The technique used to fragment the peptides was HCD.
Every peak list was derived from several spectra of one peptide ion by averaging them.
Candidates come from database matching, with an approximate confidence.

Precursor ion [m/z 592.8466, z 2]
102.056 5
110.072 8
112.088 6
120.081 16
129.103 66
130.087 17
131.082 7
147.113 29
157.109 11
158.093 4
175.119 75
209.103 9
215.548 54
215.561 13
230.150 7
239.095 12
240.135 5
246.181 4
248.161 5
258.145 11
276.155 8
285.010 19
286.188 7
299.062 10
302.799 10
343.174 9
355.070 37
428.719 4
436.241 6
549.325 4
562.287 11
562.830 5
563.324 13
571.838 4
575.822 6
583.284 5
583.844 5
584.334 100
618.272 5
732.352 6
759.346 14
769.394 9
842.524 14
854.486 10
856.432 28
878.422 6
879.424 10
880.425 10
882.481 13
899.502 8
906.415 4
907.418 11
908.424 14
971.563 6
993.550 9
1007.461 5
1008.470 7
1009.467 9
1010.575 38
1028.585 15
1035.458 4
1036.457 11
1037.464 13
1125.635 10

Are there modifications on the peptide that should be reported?
No modifications to list.

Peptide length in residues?
10 residues.

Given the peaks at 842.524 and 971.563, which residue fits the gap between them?
A gap of 129.039 fits glutamate (E), residue mass 129.043.

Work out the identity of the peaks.
175.12,y1
842.52,y7
971.56,y8
1028.59,y9
343.17,b3
769.39,b7
882.48,b8
1010.58,b9
157.11,y1-H2O
158.09,y1-NH3
286.19,y2-NH3
993.55,b9-NH3
854.49,a8
583.84,precursor-H2O++
584.33,precursor-NH3++
102.06,immonium E
112.09,immonium R-NH3

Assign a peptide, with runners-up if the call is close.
{"RGEAINQLKR": "99%"}

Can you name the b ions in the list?
b3, b7, b8 and b9.

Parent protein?
Cellulose synthase operon protein C (bcsC, P37650), residues 163 to 172.